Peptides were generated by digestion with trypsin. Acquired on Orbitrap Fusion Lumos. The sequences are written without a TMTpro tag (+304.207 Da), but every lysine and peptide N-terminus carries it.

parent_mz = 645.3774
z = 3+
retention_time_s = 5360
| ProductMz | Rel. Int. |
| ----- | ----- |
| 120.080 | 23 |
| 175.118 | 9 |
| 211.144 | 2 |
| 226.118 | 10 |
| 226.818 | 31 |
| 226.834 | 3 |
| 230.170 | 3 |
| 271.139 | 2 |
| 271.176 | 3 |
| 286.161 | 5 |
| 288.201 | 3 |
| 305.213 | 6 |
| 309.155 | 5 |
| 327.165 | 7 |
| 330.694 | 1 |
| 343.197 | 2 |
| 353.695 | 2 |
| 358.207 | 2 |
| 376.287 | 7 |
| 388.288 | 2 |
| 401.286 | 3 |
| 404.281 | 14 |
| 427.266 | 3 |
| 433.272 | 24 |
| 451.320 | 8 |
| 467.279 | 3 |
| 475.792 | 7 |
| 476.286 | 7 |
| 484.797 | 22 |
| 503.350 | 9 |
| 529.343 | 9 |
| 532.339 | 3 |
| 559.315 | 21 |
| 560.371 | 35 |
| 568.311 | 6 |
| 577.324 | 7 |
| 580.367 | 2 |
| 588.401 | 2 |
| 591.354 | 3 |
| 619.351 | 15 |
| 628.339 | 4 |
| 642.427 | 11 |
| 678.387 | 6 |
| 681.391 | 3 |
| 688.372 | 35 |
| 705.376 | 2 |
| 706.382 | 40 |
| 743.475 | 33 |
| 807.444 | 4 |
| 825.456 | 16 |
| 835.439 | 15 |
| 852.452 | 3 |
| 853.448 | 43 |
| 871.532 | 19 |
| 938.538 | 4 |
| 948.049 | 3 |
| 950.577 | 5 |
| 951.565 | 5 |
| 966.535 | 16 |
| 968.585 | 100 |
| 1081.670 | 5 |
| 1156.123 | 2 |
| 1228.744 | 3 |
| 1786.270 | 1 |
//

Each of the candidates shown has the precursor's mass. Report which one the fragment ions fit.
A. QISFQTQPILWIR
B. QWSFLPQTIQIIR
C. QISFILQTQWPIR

Option B: QWSFLPQTIQIIR. The matched b and y ions number 3 for A, 16 for B and 3 for C.

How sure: almost certain, 99%
Fragment assignments:
- imm F, 120.08
- y1, 175.12
- internal LP, 211.14
- internal PQ, 226.12
- y2-NH3, 271.18
- y2, 288.20
- cleaved tag, 305.21
- internal PQT-H2O, 309.16
- internal PQT, 327.17
- internal QTI, 343.20
- y3, 401.29
- y7-H2O^2, 427.27
- b1, 433.27
- y8-H2O^2, 475.79
- y8-NH3^2, 476.29
- y8^2, 484.80
- y4, 529.34
- y9-H2O^2, 532.34
- internal PQTIQ, 568.31
- a2, 591.35
- b2, 619.35
- y5, 642.43
- a3, 678.39
- internal PQTIQI, 681.39
- b3-H2O, 688.37
- b3, 706.38
- y6, 743.48
- a4, 825.46
- b4-H2O, 835.44
- b4, 853.45
- y7, 871.53
- a5, 938.54
- y8-H2O, 950.58
- y8-NH3, 951.57
- b5, 966.54
- y8, 968.59
- y9, 1081.67
- y10, 1228.74